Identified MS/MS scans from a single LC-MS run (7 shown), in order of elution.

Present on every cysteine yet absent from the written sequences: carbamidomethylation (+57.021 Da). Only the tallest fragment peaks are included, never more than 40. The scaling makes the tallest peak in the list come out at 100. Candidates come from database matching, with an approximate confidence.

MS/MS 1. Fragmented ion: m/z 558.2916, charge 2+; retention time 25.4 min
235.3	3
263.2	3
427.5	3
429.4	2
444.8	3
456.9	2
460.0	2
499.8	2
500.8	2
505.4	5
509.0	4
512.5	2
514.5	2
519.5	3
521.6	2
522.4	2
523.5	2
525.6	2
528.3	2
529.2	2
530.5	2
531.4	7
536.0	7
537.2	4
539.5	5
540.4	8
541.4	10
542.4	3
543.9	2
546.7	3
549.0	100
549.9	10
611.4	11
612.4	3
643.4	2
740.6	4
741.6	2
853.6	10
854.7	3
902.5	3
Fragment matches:
235.3	a2
263.2	b2
505.4	b4
509.0	y8++
549.0	prec-H2O++
611.4	y5
612.4	y5 M+1
853.6	y7
854.7	y7 M+1
Proposed sequence: VYLEPEHTK (fairly confident, 95%)

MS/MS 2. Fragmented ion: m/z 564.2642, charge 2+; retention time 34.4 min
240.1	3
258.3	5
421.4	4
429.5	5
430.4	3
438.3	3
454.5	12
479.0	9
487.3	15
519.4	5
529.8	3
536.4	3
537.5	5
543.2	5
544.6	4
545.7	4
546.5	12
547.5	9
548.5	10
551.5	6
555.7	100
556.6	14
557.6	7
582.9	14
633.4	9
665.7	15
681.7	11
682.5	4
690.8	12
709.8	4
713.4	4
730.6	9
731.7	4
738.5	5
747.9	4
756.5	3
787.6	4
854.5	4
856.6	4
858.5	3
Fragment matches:
555.7	prec-H2O++
633.4	y7
730.6	y8
731.7	y8 M+1
738.5	b8
787.6	y9
854.5	a10
Proposed sequence: WGPGPDGASGAR (fairly confident, 90%)

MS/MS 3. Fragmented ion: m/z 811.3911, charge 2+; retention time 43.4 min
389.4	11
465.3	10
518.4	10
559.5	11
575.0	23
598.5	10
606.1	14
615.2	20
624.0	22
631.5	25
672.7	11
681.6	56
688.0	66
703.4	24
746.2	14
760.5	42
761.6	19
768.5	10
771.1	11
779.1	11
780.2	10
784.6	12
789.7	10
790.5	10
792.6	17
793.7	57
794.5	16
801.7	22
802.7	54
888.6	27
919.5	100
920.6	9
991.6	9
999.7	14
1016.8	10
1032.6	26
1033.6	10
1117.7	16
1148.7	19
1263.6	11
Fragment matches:
389.4	y3
518.4	y4
559.5	y9++
624.0	y10++
631.5	y5
681.6	y11++
746.2	y12++
760.5	y6
761.6	y6 M+1
802.7	prec-H2O++
888.6	y7
991.6	b8
1016.8	y8
1117.7	y9
Proposed sequence: MEDETQKELETLR (confident, 99%)

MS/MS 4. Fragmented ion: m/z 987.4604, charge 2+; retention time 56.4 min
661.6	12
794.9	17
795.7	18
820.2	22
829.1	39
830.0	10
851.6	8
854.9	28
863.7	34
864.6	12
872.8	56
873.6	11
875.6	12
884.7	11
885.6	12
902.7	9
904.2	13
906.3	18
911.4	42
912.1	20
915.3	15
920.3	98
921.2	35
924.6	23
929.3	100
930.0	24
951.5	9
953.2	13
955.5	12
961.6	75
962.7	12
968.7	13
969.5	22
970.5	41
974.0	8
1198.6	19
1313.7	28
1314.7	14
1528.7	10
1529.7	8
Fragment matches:
661.6	y7
829.1	b16++
872.8	y17++ or b17++
929.3	b18++
969.5	y10-NH3
970.5	b9-H2O
1198.6	b11
1313.7	b12
1314.7	b12 M+1
1528.7	b14
1529.7	b14 M+1
Proposed sequence: TEDSSAHM(+15.99)LPLDSQGASLV (fairly confident, 90%)

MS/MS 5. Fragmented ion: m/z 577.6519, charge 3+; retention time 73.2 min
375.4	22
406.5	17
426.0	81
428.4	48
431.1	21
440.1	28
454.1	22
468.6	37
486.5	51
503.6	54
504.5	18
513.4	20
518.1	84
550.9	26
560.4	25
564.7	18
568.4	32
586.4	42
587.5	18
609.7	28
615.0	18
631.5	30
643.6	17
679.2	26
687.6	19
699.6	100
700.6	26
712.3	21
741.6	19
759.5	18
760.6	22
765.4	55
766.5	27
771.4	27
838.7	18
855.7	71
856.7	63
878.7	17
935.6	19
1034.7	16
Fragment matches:
375.4	y3
428.4	b8-H2O++ or y4-H2O
486.5	y9++
550.9	y10++ or b10++
615.0	b11++
631.5	b6 or y6
643.6	b12++
679.2	b13++
759.5	y7
760.6	b7
855.7	b8-H2O
Proposed sequence: LFLSGLELVQQGAEAR (fairly confident, 90%)

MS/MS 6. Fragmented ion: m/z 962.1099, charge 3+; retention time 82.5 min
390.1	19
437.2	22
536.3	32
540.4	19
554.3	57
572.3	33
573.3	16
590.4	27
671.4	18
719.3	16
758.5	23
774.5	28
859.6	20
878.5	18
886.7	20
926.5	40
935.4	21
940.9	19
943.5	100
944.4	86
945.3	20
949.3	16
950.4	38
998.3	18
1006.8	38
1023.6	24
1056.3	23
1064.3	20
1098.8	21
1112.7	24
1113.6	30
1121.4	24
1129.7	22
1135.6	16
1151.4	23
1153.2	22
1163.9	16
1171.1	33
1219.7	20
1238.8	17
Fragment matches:
540.4	y4
671.4	y5
758.5	y6
774.5	b7
859.6	y7
878.5	y15++
935.4	y16++
1006.8	y8
1056.3	y19++
1064.3	b20++
1098.8	b21-H2O++
1112.7	b11-NH3
1129.7	b11
1135.6	y9
1238.8	y23-H2O++
Proposed sequence: GM(+15.99)WGLVNNAGISTFGEVEFTSMETYK (fairly confident, 85%); GMWGLVNNAGISTFGEVEFTSM(+15.99)ETYK (doubtful, 5%)
The site of the modification is ambiguous.

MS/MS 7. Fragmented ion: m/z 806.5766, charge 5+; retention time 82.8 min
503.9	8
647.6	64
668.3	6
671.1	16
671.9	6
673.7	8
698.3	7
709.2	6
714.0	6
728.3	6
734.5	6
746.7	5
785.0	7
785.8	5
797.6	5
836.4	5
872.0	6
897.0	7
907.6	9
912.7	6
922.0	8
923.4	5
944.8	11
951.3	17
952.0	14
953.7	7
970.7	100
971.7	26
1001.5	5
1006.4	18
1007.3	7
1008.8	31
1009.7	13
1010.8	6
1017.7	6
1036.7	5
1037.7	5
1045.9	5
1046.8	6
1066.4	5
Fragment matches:
503.9	b9++
836.4	b7
897.0	b17++
907.6	b8
922.0	y14++
951.3	y24+++
953.7	b18++
1006.4	b9
1007.3	b9 M+1
1008.8	y26+++
Proposed sequence: DNLHQIDAVDGPAAFLDILAPPYDPEDGRDCHYYR (fairly confident, 90%)

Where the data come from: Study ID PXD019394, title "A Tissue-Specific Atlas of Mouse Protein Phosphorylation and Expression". Derived from Mus musculus. The proteins had been digested by trypsin. Note that the data were acquired on LTQ Orbitrap with CID fragmentation. MS2 resolution: low (0.5 m/z tolerance).